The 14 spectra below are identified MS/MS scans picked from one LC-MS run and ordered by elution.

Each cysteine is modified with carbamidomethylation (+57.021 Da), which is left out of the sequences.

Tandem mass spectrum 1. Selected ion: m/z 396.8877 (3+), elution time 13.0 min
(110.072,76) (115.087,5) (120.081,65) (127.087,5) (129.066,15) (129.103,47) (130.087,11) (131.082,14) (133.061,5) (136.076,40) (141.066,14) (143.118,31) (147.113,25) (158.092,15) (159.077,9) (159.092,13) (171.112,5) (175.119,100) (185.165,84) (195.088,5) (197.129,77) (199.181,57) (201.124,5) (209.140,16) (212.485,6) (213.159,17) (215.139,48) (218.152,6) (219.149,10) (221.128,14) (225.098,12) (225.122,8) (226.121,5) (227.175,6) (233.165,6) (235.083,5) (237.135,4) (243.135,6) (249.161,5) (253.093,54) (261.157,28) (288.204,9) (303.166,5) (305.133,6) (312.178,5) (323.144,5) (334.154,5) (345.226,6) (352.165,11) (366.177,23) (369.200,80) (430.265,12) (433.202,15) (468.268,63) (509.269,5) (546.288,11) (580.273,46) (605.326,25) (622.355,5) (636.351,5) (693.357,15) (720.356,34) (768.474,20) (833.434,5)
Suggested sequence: ELLIDHVGHR (high)
Modifications: none
Elemental formula: C52H85N17O15
Cleavages seen: 8 of 9
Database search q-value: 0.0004
Observed mass: 1187.641 Da
Peaks accounted for: 175.119 -> y_1, 312.178 -> y_2, 369.200 -> y_3, 468.268 -> y_4, 605.326 -> y_5, 303.166 -> y_5(2+), 720.356 -> y_6, 833.434 -> y_7, 243.135 -> b_2, 158.092 -> y_1-17, 226.121 -> y_4-17(2+), 352.165 -> y_6-17(2+), 225.122 -> b_2-18, 215.139 -> a_2, 366.177 -> int. IDH, 110.072 -> imm(H)

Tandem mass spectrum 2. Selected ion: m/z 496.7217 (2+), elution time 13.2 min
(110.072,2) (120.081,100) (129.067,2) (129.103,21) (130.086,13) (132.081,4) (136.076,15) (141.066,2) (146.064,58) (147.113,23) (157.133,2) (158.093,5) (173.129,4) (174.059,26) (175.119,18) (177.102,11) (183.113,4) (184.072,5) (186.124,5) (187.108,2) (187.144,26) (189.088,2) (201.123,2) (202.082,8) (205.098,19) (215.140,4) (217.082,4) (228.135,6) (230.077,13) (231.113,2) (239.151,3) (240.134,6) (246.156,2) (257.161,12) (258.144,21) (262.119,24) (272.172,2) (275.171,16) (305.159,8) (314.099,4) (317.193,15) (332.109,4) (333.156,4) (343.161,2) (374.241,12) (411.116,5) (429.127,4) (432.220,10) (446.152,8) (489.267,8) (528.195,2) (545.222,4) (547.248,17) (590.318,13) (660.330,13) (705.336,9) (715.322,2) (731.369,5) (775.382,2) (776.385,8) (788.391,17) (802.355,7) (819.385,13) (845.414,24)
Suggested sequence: [Acetyl]-MNDTDVQK (high)
Modifications: acetylation on the N-terminus
Elemental formula: C39H65N11O17S
Cleavages seen: 7 of 7
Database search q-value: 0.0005
Observed mass: 991.429 Da
Peaks accounted for: 147.113 -> y_1, 275.171 -> y_2, 374.241 -> y_3, 489.267 -> y_4, 590.318 -> y_5, 705.336 -> y_6, 819.385 -> y_7, 174.059 -> b_1, 129.103 -> y_1-18, 130.086 -> y_1-17, 257.161 -> y_2-18, 258.144 -> y_2-17, 802.355 -> y_7-17, 146.064 -> a_1, 314.099 -> int. DTD-18, 332.109 -> int. DTD, 343.161 -> int. DVQ, 446.152 -> int. NDTD

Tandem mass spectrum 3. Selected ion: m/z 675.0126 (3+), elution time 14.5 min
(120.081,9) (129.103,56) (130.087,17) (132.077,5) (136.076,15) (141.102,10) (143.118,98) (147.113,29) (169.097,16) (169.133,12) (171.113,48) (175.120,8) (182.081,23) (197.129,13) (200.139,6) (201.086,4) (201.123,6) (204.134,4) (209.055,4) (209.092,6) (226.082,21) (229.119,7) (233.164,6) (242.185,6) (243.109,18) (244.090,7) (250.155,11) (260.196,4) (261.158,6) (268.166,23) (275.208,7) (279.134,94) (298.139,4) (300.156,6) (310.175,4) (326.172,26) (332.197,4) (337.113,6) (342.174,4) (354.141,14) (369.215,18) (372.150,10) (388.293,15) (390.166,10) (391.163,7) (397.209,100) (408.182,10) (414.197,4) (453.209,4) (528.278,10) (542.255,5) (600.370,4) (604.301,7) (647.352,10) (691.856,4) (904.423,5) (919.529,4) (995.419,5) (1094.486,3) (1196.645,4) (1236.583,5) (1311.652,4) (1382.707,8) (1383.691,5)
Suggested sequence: AVENQVADNYYRPDLKK (high)
Modifications: none
Elemental formula: C89H139N25O29
Cleavages seen: 12 of 16
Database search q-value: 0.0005
Observed mass: 2022.016 Da
Peaks accounted for: 147.113 -> y_1, 275.208 -> y_2, 388.293 -> y_3, 600.370 -> y_5, 919.529 -> y_7, 1196.645 -> y_9, 1311.652 -> y_10, 1382.707 -> y_11, 691.856 -> y_11(2+), 171.113 -> b_2, 300.156 -> b_3, 414.197 -> b_4, 542.255 -> b_5, 129.103 -> y_1-18, 130.087 -> y_1-17, 143.118 -> a_2, 326.172 -> int. PDL, 342.174 -> int. NQV, 354.141 -> int. ENQ-18, 372.150 -> int. ENQ, 136.076 -> imm(Y)

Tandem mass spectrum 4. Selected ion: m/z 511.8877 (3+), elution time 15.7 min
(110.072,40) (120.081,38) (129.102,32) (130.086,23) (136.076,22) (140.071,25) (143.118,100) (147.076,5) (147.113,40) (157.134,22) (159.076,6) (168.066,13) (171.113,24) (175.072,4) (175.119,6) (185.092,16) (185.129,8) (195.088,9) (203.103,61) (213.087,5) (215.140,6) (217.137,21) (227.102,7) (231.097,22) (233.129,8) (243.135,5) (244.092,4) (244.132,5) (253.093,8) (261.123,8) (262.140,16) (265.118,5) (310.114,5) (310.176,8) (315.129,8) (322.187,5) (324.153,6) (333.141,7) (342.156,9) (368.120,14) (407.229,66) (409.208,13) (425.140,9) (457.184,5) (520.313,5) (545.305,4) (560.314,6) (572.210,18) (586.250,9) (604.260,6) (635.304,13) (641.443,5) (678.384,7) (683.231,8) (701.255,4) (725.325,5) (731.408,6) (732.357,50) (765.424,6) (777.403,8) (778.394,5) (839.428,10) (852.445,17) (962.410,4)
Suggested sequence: TEFGHDDPPEFDK (high)
Modifications: none
Elemental formula: C68H92N16O25
Cleavages seen: 7 of 12
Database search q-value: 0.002
Observed mass: 1532.641 Da
Peaks accounted for: 147.113 -> y_1, 262.140 -> y_2, 409.208 -> y_3, 635.304 -> y_5, 732.357 -> y_6, 962.410 -> y_8, 231.097 -> b_2, 129.102 -> y_1-18, 130.086 -> y_1-17, 244.132 -> y_2-18, 213.087 -> b_2-18, 203.103 -> a_2, 310.114 -> int. GHD, 342.156 -> int. FGH, 368.120 -> int. HDD, 425.140 -> int. GHDD, 457.184 -> int. FGHD, 586.250 -> int. PPEFD, 110.072 -> imm(H), 120.081 -> imm(F)

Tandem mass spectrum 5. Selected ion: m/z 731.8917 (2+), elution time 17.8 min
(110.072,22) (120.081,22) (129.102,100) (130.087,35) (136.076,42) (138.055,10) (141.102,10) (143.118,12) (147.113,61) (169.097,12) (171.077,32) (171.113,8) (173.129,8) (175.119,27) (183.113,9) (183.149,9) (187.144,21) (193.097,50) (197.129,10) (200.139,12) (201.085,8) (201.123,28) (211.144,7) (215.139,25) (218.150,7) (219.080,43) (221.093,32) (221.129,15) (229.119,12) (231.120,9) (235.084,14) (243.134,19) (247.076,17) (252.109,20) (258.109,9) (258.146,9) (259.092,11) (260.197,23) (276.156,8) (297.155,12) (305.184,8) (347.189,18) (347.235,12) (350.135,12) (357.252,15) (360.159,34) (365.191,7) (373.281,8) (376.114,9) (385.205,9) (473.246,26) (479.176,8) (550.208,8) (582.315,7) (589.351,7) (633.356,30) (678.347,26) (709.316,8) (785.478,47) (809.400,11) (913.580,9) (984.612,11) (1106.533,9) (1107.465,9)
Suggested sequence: GYEEAKPVIESLK (high)
Modifications: none
Elemental formula: C66H107N15O22
Cleavages seen: 9 of 12
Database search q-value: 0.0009
Observed mass: 1461.769 Da
Peaks accounted for: 147.113 -> y_1, 260.197 -> y_2, 347.235 -> y_3, 589.351 -> y_5, 785.478 -> y_7, 913.580 -> y_8, 984.612 -> y_9, 221.093 -> b_2, 350.135 -> b_3, 479.176 -> b_4, 550.208 -> b_5, 129.102 -> y_1-18, 130.087 -> y_1-17, 193.097 -> a_2, 136.076 -> imm(Y)

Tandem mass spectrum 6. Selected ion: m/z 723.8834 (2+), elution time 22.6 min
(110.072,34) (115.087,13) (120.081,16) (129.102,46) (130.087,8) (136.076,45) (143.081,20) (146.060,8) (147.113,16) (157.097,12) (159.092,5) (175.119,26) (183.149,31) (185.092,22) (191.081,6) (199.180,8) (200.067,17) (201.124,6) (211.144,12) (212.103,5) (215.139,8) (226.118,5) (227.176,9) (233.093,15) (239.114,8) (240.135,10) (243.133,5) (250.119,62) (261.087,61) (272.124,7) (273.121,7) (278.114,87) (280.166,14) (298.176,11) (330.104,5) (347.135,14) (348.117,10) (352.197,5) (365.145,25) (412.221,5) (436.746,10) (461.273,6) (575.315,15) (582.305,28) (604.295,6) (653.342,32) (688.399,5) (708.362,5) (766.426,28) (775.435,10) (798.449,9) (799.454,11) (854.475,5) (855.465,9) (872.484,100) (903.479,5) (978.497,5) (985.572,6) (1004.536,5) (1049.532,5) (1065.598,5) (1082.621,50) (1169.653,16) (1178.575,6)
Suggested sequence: NYSPLPSINNSIK (high)
Modifications: none
Elemental formula: C64H103N17O21
Cleavages seen: 9 of 12
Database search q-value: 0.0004
Observed mass: 1445.752 Da
Peaks accounted for: 147.113 -> y_1, 461.273 -> y_4, 575.315 -> y_5, 688.399 -> y_6, 775.435 -> y_7, 872.484 -> y_8, 436.746 -> y_8(2+), 985.572 -> y_9, 1082.621 -> y_10, 1169.653 -> y_11, 278.114 -> b_2, 365.145 -> b_3, 129.102 -> y_1-18, 130.087 -> y_1-17, 854.475 -> y_8-18, 855.465 -> y_8-17, 1065.598 -> y_10-17, 261.087 -> b_2-17, 347.135 -> b_3-18, 348.117 -> b_3-17, 250.119 -> a_2, 157.097 -> int. SP-28, 183.149 -> int. PL-28, 185.092 -> int. SP, 201.124 -> int. SI, 211.144 -> int. PL, 280.166 -> int. SPL-18, 298.176 -> int. SPL, 412.221 -> int. PSIN, 136.076 -> imm(Y)

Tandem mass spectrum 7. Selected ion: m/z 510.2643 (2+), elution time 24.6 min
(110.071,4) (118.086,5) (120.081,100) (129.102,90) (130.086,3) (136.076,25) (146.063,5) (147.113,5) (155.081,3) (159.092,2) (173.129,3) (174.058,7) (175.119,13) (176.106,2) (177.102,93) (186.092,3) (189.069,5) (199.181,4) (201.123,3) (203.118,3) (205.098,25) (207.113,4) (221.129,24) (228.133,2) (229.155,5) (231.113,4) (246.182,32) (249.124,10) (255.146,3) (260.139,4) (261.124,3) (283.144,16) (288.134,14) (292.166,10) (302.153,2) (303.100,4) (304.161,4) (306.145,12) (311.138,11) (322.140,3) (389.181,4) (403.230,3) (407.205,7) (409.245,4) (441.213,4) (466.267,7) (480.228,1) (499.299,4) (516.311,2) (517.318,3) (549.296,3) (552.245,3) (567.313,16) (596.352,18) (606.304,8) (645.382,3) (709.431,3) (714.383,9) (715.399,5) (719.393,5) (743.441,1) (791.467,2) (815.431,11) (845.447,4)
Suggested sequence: GFTFTGYKV (high)
Modifications: none
Elemental formula: C50H70N10O13
Cleavages seen: 7 of 8
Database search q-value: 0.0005
Observed mass: 1018.514 Da
Peaks accounted for: 118.086 -> y_1, 246.182 -> y_2, 409.245 -> y_3, 466.267 -> y_4, 567.313 -> y_5, 714.383 -> y_6, 815.431 -> y_7, 205.098 -> b_2, 306.145 -> b_3, 229.155 -> y_2-17, 288.134 -> b_3-18, 177.102 -> a_2, 221.129 -> int. FT-28, 231.113 -> int. FT-18, 249.124 -> int. FT, 292.166 -> int. YK, 322.140 -> int. TGY, 120.081 -> imm(F), 136.076 -> imm(Y)

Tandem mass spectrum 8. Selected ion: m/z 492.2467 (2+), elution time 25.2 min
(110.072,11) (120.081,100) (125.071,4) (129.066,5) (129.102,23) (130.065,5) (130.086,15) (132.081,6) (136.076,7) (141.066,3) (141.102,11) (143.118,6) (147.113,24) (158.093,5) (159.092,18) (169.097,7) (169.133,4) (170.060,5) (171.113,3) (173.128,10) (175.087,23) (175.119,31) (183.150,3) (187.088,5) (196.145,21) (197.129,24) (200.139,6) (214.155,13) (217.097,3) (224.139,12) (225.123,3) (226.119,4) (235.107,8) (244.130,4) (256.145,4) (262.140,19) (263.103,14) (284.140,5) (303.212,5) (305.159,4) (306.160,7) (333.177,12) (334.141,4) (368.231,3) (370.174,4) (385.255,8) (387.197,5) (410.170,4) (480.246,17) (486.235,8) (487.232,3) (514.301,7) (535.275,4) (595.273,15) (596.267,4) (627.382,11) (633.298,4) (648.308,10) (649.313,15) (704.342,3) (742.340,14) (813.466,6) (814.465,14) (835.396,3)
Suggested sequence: QLFDFADK (high)
Modifications: none
Elemental formula: C46H66N10O14
Cleavages seen: 6 of 7
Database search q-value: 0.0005
Observed mass: 982.479 Da
Peaks accounted for: 147.113 -> y_1, 262.140 -> y_2, 333.177 -> y_3, 480.246 -> y_4, 595.273 -> y_5, 742.340 -> y_6, 129.102 -> y_1-18, 130.086 -> y_1-17, 244.130 -> y_2-18, 224.139 -> b_2-18, 225.123 -> b_2-17, 486.235 -> b_4-18, 633.298 -> b_5-18, 704.342 -> b_6-18, 214.155 -> a_2, 334.141 -> int. DFA, 410.170 -> int. FDF, 120.081 -> imm(F)
Probable second peptide in the scan: APWLEPLR (2+, m/z 491.28): 169.097 -> b_2, 175.119 -> y_1, 385.255 -> y_3, 514.301 -> y_4, 627.382 -> y_5, 813.466 -> y_6

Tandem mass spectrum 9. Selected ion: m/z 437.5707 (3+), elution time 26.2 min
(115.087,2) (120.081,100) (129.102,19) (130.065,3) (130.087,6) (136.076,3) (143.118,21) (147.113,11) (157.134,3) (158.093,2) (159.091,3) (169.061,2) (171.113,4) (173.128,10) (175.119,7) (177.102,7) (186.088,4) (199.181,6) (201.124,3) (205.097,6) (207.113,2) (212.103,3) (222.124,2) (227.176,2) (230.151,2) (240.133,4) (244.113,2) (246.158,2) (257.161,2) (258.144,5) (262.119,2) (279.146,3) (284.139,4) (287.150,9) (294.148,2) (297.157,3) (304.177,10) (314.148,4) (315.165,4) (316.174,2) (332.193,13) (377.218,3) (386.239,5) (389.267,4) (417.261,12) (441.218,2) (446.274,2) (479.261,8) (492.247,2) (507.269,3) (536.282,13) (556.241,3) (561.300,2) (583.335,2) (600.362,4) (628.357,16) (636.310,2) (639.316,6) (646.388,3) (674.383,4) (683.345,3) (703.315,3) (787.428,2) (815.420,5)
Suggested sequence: FRLPNFGFGQK (high)
Modifications: none
Elemental formula: C63H91N17O14
Cleavages seen: 7 of 10
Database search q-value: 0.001
Observed mass: 1309.690 Da
Peaks accounted for: 147.113 -> y_1, 332.193 -> y_3, 479.261 -> y_4, 240.133 -> y_4(2+), 536.282 -> y_5, 683.345 -> y_6, 304.177 -> b_2, 417.261 -> b_3, 628.357 -> b_5, 129.102 -> y_1-18, 130.087 -> y_1-17, 257.161 -> y_2-18, 258.144 -> y_2-17, 315.165 -> y_3-17, 287.150 -> b_2-17, 815.420 -> b_7-17, 389.267 -> a_3, 600.362 -> a_5, 158.093 -> int. GQ-28, 177.102 -> int. FG-28, 186.088 -> int. GQ, 205.097 -> int. FG, 212.103 -> int. PN, 262.119 -> int. NF, 120.081 -> imm(F)

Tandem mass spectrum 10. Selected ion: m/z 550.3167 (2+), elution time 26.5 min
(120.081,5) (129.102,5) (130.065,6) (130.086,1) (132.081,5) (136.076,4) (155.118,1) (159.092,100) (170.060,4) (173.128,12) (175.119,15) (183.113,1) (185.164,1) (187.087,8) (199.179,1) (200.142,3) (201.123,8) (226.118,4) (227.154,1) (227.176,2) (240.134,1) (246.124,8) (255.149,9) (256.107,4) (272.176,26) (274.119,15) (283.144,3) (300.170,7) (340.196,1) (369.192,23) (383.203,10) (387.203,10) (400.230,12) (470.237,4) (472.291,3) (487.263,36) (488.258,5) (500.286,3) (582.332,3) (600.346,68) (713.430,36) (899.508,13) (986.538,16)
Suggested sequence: ISWILSPQR (high)
Modifications: none
Elemental formula: C51H82N14O13
Cleavages seen: 7 of 8
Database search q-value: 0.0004
Observed mass: 1098.619 Da
Peaks accounted for: 175.119 -> y_1, 400.230 -> y_3, 487.263 -> y_4, 600.346 -> y_5, 713.430 -> y_6, 899.508 -> y_7, 986.538 -> y_8, 201.123 -> b_2, 387.203 -> b_3, 500.286 -> b_4, 383.203 -> y_3-17, 470.237 -> y_4-17, 582.332 -> y_5-18, 183.113 -> b_2-18, 369.192 -> b_3-18, 173.128 -> a_2, 472.291 -> a_4, 199.179 -> int. IL-28, 226.118 -> int. PQ, 227.176 -> int. IL, 246.124 -> int. SW-28, 256.107 -> int. SW-18, 272.176 -> int. WI-28, 274.119 -> int. SW, 300.170 -> int. WI, 159.092 -> imm(W)

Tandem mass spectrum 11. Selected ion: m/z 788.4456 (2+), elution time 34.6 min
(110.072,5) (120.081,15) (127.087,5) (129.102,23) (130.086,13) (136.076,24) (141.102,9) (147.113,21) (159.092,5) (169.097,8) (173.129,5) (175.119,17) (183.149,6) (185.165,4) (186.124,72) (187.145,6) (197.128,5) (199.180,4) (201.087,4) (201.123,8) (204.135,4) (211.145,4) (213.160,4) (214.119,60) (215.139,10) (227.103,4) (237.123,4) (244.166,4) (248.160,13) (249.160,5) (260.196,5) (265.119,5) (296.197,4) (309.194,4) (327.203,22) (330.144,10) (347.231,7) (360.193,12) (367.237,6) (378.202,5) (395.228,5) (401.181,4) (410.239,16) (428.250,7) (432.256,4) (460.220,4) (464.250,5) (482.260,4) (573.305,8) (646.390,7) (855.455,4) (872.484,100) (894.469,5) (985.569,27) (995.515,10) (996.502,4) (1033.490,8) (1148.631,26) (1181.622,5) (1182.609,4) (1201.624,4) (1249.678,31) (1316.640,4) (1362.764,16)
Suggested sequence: NVLTYLPETLGSLR (fairly high)
Modifications: none
Elemental formula: C71H118N18O22
Cleavages seen: 8 of 13
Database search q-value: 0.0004
Observed mass: 1574.877 Da
Peaks accounted for: 175.119 -> y_1, 432.256 -> y_4, 646.390 -> y_6, 872.484 -> y_8, 985.569 -> y_9, 1148.631 -> y_10, 1249.678 -> y_11, 1362.764 -> y_12, 214.119 -> b_2, 327.203 -> b_3, 428.250 -> b_4, 855.455 -> y_8-17, 309.194 -> b_3-18, 410.239 -> b_4-18, 573.305 -> b_5-18, 186.124 -> a_2, 173.129 -> int. SL-28, 183.149 -> int. LP-28, 185.165 -> int. VL-28, 187.145 -> int. LT-28, 197.128 -> int. LT-18, 201.123 -> int. SL, 211.145 -> int. LP, 213.160 -> int. VL, 215.139 -> int. LT, 227.103 -> int. PE, 237.123 -> int. TY-28, 265.119 -> int. TY, 360.193 -> int. LTY-18, 378.202 -> int. LTY, 136.076 -> imm(Y)

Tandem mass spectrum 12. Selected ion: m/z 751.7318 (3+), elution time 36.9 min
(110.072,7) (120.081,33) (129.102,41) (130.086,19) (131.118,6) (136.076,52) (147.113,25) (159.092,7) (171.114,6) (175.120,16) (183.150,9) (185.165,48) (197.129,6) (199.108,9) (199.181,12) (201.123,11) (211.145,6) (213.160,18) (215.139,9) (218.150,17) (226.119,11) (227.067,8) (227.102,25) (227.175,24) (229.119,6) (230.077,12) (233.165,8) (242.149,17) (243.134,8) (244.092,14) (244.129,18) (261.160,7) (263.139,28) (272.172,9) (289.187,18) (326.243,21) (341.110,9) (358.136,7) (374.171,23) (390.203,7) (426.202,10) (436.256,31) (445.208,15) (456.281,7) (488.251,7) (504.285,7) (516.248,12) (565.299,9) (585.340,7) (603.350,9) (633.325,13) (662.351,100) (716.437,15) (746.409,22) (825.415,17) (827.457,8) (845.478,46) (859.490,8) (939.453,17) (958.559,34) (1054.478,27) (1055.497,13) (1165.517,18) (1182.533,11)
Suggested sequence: VIDKFLEILQDNYPEFAAK (high)
Modifications: none
Elemental formula: C106H161N23O31
Cleavages seen: 16 of 18
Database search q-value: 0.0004
Observed mass: 2252.174 Da
Peaks accounted for: 147.113 -> y_1, 218.150 -> y_2, 289.187 -> y_3, 436.256 -> y_4, 565.299 -> y_5, 662.351 -> y_6, 825.415 -> y_7, 939.453 -> y_8, 1054.478 -> y_9, 1182.533 -> y_10, 213.160 -> b_2, 456.281 -> b_4, 603.350 -> b_5, 716.437 -> b_6, 845.478 -> b_7, 958.559 -> b_8, 129.102 -> y_1-18, 130.086 -> y_1-17, 201.123 -> y_2-17, 1165.517 -> y_10-17, 585.340 -> b_5-18, 185.165 -> a_2, 199.108 -> int. PE-28, 199.181 -> int. IL-28, 215.139 -> int. LE-28, 227.102 -> int. PE, 227.175 -> int. IL, 229.119 -> int. ID, 230.077 -> int. DN, 233.165 -> int. FL-28, 242.149 -> int. LQ, 243.134 -> int. LE, 244.092 -> int. QD, 244.129 -> int. DK, 261.160 -> int. FL, 358.136 -> int. QDN, 374.171 -> int. PEF, 390.203 -> int. FLE, 445.208 -> int. PEFA, 504.285 -> int. IDKF, 516.248 -> int. PEFAA, 120.081 -> imm(F), 136.076 -> imm(Y)

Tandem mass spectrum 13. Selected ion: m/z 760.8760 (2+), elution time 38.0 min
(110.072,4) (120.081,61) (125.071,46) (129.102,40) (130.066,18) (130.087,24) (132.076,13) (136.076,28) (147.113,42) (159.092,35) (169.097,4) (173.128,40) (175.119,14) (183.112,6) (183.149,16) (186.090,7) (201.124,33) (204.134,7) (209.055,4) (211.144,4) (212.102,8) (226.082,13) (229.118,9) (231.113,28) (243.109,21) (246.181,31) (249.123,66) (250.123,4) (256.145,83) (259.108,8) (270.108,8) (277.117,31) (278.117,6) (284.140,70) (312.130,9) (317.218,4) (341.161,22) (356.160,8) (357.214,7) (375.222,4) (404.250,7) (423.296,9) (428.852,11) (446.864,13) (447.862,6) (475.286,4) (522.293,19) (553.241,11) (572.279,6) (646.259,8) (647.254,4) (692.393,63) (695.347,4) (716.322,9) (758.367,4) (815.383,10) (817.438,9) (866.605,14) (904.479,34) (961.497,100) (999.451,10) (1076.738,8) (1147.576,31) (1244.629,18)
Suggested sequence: EFPWGPDGLFEVK (high)
Modifications: none
Elemental formula: C74H101N15O20
Cleavages seen: 9 of 12
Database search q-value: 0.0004
Observed mass: 1519.737 Da
Peaks accounted for: 147.113 -> y_1, 246.181 -> y_2, 375.222 -> y_3, 522.293 -> y_4, 692.393 -> y_6, 904.479 -> y_8, 961.497 -> y_9, 1147.576 -> y_10, 1244.629 -> y_11, 277.117 -> b_2, 999.451 -> b_9, 129.102 -> y_1-18, 130.087 -> y_1-17, 357.214 -> y_3-18, 259.108 -> b_2-18, 356.160 -> b_3-18, 249.123 -> a_2, 201.124 -> int. EV-28, 229.118 -> int. EV, 256.145 -> int. PW-28, 270.108 -> int. GPD, 284.140 -> int. PW, 341.161 -> int. PWG, 553.241 -> int. PWGPD, 120.081 -> imm(F), 159.092 -> imm(W)

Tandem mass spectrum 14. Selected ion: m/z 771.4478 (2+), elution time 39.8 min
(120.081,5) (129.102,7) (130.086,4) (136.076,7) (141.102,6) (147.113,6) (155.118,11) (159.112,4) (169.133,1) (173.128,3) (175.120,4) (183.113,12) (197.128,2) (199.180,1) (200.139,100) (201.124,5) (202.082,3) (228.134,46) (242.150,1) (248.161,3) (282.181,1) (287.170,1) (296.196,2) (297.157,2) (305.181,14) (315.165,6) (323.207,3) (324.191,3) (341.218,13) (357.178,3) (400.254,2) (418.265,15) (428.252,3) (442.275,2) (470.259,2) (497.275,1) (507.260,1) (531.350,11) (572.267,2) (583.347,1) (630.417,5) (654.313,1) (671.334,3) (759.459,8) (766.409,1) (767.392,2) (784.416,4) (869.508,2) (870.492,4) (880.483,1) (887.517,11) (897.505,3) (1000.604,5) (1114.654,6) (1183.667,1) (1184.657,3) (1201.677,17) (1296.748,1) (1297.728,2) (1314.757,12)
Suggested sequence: NILSNLQEVILGTK (high)
Modifications: none
Elemental formula: C68H120N18O22
Cleavages seen: 12 of 13
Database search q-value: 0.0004
Observed mass: 1540.881 Da
Peaks accounted for: 147.113 -> y_1, 248.161 -> y_2, 305.181 -> y_3, 418.265 -> y_4, 531.350 -> y_5, 630.417 -> y_6, 759.459 -> y_7, 887.517 -> y_8, 1000.604 -> y_9, 1114.654 -> y_10, 1201.677 -> y_11, 1314.757 -> y_12, 228.134 -> b_2, 341.218 -> b_3, 428.252 -> b_4, 129.102 -> y_1-18, 130.086 -> y_1-17, 287.170 -> y_3-18, 400.254 -> y_4-18, 869.508 -> y_8-18, 870.492 -> y_8-17, 1183.667 -> y_11-18, 1184.657 -> y_11-17, 1296.748 -> y_12-18, 1297.728 -> y_12-17, 323.207 -> b_3-18, 324.191 -> b_3-17, 766.409 -> b_7-17, 200.139 -> a_2, 173.128 -> int. LS-28, 183.113 -> int. LS-18, 201.124 -> int. LS, 202.082 -> int. SN, 242.150 -> int. LQ, 297.157 -> int. LSN-18, 315.165 -> int. LSN, 357.178 -> int. QEV, 470.259 -> int. LQEV

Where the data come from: Protease: trypsin. Instrument: Q Exactive.